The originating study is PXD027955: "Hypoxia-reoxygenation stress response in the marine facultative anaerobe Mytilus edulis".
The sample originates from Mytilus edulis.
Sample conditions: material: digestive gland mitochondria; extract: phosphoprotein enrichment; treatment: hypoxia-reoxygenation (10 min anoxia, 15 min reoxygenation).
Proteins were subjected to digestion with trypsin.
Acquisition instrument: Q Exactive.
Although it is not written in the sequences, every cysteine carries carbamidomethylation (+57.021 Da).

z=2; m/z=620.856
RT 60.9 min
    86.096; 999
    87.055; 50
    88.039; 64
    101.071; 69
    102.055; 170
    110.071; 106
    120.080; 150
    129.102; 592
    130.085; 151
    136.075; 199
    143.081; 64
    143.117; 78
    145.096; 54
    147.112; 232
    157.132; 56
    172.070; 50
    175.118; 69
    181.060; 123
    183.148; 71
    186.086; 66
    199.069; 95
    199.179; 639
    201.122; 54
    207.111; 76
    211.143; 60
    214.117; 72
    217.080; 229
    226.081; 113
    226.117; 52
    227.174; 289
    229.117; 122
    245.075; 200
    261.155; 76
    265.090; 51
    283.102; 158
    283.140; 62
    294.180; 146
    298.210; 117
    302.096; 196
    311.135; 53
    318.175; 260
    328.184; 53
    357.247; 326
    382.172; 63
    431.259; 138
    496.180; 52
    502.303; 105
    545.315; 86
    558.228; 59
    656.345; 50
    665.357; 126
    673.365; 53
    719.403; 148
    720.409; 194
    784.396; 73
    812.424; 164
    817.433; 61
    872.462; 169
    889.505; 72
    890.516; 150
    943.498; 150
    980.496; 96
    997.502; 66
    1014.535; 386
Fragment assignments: 86.096 is immonium L/I; 199.179 is a2; 129.102 is y1-H2O; 1014.535 is y10; 357.247 is y3; 227.174 is b2; 147.112 is y1; 872.462 is y8; 130.085 is y1-NH3; 943.498 is y9; 298.210 is b3; 784.396 is y7-NH3; 214.117 is AAA internal; 183.148 is PL-CO internal; 101.071 is immonium Q; 186.086 is QG internal; 997.502 is y10-NH3; 143.081 is AA internal; 211.143 is PL internal; 673.365 is y6; 656.345 is y6-NH3
Top hit: LIAAAQQGMPLK (confidence 99%)
Formula: C55H97N15O15S
Bond coverage: 6 of 11
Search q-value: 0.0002
Protein match: REPS (MEDL_37880, A0A8S3ST51)
Location: 50-61
Observed mass: 1239.697 Da
Residues the ladder does not order: A5-Q6, Q7-M9, P10-L11